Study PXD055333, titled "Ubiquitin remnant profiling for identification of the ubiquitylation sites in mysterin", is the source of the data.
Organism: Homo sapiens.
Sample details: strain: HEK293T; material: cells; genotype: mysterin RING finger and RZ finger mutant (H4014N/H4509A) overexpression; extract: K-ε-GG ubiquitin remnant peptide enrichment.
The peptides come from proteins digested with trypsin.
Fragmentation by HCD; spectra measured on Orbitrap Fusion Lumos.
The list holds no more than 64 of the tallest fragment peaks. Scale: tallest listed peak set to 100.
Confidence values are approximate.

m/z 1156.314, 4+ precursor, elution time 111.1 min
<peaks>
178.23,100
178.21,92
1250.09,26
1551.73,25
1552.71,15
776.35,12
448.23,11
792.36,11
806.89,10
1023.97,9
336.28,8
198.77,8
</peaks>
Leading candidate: NYVALQILQQTFFEGDQQPEIIFGSGFPK(gg)DQEYTQLC(cam)R (tentative, 60%)
Observed mass: 4621.227 Da
Peak annotations:
448.23 → b4
776.35 → y11^2+
1023.97 → y16^2+
1250.09 → y20^2+
1551.73 → y11